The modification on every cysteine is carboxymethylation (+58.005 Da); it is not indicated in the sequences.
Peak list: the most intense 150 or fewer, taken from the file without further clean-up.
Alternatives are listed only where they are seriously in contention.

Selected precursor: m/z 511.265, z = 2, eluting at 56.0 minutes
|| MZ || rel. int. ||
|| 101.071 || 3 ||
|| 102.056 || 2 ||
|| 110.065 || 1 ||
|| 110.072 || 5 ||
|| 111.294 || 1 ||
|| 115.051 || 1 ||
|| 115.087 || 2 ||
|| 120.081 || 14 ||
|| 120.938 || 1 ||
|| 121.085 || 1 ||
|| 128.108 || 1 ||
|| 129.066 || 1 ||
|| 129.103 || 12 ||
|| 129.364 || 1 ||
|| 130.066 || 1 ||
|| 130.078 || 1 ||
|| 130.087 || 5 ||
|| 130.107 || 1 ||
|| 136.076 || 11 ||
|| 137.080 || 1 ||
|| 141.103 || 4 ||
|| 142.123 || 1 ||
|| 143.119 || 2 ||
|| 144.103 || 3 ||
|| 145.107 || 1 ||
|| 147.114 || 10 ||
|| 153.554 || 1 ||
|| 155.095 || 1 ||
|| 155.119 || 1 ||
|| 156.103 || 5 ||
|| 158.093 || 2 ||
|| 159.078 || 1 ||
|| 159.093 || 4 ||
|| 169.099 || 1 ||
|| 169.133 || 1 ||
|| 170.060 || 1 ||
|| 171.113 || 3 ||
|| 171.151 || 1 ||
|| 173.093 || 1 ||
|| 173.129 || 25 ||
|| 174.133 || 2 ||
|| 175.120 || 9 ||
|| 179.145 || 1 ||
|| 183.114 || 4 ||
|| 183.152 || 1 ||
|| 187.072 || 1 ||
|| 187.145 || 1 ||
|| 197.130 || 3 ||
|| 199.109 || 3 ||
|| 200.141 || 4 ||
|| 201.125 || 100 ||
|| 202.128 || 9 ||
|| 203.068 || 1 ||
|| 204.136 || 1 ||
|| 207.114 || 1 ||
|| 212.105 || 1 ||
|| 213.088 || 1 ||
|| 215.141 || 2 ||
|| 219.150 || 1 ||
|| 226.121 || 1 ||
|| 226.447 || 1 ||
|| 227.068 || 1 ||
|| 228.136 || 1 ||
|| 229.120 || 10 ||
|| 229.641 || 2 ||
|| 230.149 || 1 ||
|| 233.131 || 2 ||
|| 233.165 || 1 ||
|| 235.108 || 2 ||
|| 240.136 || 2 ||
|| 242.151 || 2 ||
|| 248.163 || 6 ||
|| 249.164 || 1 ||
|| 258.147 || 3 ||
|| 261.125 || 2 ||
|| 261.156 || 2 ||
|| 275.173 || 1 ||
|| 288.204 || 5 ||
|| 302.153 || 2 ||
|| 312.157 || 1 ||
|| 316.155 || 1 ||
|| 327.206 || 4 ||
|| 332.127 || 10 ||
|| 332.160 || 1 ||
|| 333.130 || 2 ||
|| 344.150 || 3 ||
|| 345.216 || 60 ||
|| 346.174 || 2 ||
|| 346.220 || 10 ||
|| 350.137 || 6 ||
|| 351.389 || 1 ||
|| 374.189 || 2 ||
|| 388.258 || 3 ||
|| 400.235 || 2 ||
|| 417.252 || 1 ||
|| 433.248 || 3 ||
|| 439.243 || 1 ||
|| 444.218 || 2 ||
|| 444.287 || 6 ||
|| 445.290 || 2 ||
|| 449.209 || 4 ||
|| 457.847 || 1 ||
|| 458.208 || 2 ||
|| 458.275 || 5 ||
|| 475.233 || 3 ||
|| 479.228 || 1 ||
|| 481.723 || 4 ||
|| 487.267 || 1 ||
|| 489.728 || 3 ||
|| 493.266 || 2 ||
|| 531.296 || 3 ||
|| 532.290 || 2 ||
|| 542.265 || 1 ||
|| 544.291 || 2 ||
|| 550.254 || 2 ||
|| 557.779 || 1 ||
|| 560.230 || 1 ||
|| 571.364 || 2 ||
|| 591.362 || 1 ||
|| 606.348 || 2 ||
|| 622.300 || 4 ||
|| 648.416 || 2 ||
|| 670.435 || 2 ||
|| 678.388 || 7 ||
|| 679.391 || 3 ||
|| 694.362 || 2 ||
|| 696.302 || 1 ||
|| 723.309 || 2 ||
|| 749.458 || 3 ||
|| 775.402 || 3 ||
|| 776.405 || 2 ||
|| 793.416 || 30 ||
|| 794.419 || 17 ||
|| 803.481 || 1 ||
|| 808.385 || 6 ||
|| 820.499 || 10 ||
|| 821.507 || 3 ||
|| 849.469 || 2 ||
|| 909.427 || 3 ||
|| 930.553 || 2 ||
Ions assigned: {"147.11": "y1", "248.16": "y2", "345.22": "y3", "444.29": "y4", "591.36": "y5", "678.39": "y6", "793.42": "y7", "229.12": "b2", "344.15": "b3", "129.10": "y1-18", "130.09": "y1-17", "230.15": "y2-18", "327.21": "y3-18", "775.40": "y7-18", "560.23": "b5-18", "201.13": "a2", "316.16": "a3", "169.13": "int(VP-28)", "171.11": "int(PT-28)", "197.13": "int(VP)", "199.11": "int(PT)", "203.07": "int(DS)", "207.11": "int(SF-28)", "235.11": "int(SF)", "332.13": "int(DSF-18)", "350.14": "int(DSF)", "449.21": "int(DSFV)", "120.08": "immonium F", "121.09": "immonium F isotope", "202.13": "a2 isotope", "249.16": "y2 isotope", "333.13": "int(DSF-18) isotope", "346.22": "y3 isotope", "445.29": "y4 isotope", "679.39": "y6 isotope", "776.41": "y7-18 isotope", "794.42": "y7 isotope"}
Peptide: DIDSFVPTK
Est. probability: 0.99
Elemental formula: C46H72N10O16 | Bonds covered: 7 of 8 | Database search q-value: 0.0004 | Stretches of unproven order: D1-I2

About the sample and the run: The sample analysed here came from Sus scrofa. The sample: material: vocal fold; treatment: decellularized. The enzyme used for digestion was trypsin. The data come from Orbitrap Fusion.